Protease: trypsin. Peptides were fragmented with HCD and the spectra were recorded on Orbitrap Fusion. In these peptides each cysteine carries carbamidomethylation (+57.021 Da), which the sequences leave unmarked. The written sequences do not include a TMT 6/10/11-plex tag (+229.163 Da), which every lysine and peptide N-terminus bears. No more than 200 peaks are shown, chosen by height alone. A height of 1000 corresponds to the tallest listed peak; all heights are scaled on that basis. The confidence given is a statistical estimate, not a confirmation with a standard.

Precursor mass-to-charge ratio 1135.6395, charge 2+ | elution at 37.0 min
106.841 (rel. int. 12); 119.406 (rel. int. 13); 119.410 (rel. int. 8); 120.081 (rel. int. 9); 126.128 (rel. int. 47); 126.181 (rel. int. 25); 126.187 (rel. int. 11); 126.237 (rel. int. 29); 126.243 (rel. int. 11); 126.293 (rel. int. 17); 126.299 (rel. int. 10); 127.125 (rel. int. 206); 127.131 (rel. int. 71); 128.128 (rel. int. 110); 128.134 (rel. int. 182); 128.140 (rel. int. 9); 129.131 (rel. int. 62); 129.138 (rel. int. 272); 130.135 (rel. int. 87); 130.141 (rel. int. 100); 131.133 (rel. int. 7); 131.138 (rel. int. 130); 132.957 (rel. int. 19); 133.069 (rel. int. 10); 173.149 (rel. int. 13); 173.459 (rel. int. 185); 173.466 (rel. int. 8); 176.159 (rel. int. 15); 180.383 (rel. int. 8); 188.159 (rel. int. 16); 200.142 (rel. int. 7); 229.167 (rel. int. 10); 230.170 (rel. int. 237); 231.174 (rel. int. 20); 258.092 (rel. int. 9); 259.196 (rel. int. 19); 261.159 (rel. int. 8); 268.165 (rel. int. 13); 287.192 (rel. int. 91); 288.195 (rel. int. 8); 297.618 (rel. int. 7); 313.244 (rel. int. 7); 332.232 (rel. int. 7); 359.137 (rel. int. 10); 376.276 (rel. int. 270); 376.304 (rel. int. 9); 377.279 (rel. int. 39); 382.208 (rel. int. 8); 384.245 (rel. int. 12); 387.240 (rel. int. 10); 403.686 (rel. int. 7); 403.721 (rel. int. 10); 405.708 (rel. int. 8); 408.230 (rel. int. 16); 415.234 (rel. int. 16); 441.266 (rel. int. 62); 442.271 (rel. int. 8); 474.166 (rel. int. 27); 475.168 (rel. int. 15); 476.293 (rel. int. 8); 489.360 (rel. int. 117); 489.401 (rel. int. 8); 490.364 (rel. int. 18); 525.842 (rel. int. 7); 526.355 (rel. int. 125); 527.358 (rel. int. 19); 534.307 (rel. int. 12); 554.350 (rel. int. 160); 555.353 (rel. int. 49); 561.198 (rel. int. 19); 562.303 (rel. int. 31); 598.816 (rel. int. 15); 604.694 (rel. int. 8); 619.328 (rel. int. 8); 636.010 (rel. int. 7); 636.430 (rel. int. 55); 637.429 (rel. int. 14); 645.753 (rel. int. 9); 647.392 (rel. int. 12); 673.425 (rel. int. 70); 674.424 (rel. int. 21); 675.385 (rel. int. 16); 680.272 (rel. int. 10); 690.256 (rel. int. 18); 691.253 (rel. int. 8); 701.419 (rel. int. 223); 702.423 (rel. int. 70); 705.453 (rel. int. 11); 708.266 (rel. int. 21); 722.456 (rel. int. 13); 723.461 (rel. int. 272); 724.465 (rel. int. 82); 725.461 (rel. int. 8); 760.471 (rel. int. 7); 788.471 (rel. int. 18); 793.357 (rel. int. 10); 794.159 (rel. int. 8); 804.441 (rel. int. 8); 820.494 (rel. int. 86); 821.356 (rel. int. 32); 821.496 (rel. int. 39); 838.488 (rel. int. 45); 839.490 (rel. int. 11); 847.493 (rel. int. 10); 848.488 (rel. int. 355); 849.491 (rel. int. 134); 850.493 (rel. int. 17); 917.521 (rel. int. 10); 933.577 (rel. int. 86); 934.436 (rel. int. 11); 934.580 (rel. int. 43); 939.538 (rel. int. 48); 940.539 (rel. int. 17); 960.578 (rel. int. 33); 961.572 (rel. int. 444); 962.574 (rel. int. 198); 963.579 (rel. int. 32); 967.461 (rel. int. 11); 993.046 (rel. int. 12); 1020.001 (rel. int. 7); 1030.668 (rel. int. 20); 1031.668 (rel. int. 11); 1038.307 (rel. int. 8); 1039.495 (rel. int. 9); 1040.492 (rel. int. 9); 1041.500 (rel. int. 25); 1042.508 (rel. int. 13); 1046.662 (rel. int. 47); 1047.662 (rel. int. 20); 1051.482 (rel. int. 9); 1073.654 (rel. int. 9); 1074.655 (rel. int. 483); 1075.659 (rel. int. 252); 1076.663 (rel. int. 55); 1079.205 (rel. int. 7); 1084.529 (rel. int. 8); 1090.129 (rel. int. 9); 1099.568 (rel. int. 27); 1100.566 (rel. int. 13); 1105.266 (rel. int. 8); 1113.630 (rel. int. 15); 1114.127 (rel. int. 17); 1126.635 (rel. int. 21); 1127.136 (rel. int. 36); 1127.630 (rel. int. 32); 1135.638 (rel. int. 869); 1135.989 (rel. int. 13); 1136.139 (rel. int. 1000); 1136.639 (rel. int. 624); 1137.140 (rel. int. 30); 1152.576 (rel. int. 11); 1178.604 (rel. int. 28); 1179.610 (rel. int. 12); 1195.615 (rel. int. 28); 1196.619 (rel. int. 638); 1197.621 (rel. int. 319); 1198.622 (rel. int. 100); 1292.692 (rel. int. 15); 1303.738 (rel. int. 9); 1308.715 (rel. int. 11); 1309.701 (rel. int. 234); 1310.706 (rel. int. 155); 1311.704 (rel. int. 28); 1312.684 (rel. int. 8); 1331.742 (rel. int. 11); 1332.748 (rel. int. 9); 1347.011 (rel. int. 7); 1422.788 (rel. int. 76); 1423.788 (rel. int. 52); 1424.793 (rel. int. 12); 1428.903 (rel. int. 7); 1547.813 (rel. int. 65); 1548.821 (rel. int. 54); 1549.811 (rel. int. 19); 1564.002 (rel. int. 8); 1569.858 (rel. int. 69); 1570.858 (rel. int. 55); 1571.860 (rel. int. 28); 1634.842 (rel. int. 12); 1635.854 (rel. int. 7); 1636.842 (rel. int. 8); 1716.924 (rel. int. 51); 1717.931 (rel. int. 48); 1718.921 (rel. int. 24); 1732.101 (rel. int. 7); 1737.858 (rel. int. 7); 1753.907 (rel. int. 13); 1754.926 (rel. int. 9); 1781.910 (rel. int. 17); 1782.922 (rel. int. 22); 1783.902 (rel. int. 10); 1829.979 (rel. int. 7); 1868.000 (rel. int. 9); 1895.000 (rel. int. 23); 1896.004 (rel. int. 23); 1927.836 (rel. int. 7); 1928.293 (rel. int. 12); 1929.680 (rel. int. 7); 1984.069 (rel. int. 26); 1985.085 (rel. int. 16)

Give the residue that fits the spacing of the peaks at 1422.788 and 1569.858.
Taking the difference yields 147.070, in agreement with phenylalanine (F), residue mass 147.068.

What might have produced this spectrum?
GPGLFFILPCTDSFIK (0.99)

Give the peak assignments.
  1136.139 precursor++ isotope
  1135.638 precursor++
  1196.619 y8+
  1136.639 precursor++ 2nd isotope
  1074.655 b8+
  961.572 b7+
  848.488 b6+
  1197.621 y8+ isotope
  723.461 y4+
  129.138 reporter
  376.276 y1+
  1075.659 b8+ isotope
  230.170 intact tag
  1309.701 y9+
  701.419 b5+
  127.125 reporter
  962.574 b7+ isotope
  128.134 reporter
  554.350 b4+
  1310.706 y9+ isotope
  849.491 b6+ isotope
  131.138 reporter
  526.355 a4+
  489.360 y2+
  128.128 reporter
  130.141 reporter
  1198.622 y8+ 2nd isotope
  287.192 b1+
  130.135 reporter
  933.577 a7+
  820.494 a6+
  724.465 y4+ isotope
  1422.788 y10+
  127.131 reporter
  673.425 a5+
  702.423 b5+ isotope
  1569.858 y11+
  1547.813 b12+
  129.131 reporter
  441.266 b3+
  1570.858 y11+ isotope
  636.430 y3+
  1076.663 b8+ 2nd isotope
  1548.821 b12+ isotope
  1423.788 y10+ isotope
  1716.924 y12+
  555.353 b4+ isotope
  939.538 y6+
  1717.931 y12+ isotope
  1046.662 a8+
  126.128 reporter
  838.488 y5+
  934.580 a7+ isotope
  821.496 a6+ isotope
  377.279 y1+ isotope
  1127.136 precursor-H2O++ isotope
  1127.630 precursor-H2O++ 2nd isotope
  963.579 b7+ 2nd isotope
  562.303 PGLFF internal
  1137.140 precursor++ 3rd isotope
  1571.860 y11+ 2nd isotope
  1311.704 y9+ 2nd isotope
  1178.604 y8-H2O+
  474.166 PCTD internal
  1099.568 y7+
  1984.069 y15+
  1718.921 y12+ 2nd isotope
  1896.004 b15+ isotope
  1895.000 b15+
  1782.922 b14+ isotope
  708.266 PCTDSF internal
  1126.635 precursor-H2O++
  674.424 a5+ isotope
  231.174 intact tag isotope
  1047.662 a8+ isotope
  259.196 a1+
  561.198 PCTDS internal
  527.358 a4+ isotope
  490.364 y2+ isotope
  1781.910 b14+
  850.493 b6+ 2nd isotope
  940.539 y6+ isotope
  415.234 PGLF internal
  675.385 PGLFFI internal
  1985.085 y15+ isotope
  408.230 LFF internal
  598.816 y8++
  475.168 PCTD internal isotope
  637.429 y3+ isotope
  268.165 PGL internal
  1100.566 y7+ isotope
  384.245 b2+
  1424.793 y10+ 2nd isotope
  1634.842 b13+
  1179.610 y8-H2O+ isotope
  839.490 y5+ isotope
  705.453 y4-H2O+
  1331.742 b10+
  359.137 PCT internal
  1303.738 a10+
  258.092 PC internal
  128.140 reporter
  120.081 imm F
  1332.748 b10+ isotope
  442.271 b3+ isotope
  288.195 b1+ isotope
  261.159 LF internal
  1635.854 b13+ isotope
  131.133 reporter

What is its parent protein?
Stomatin (STOM, P27105), residues 78 to 93.

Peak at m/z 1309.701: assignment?
m/z: 1309.701 | Ion: y9+ | Description: the last 9 residues (LPCTDSFIK), charge 1+

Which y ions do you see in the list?
y1, y2, y3, y4, y5, y6, y7, y8, y9, y10, y11, y12 and y15.

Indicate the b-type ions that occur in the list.
b1, b2, b3, b4, b5, b6, b7, b8, b10, b12, b13, b14 and b15.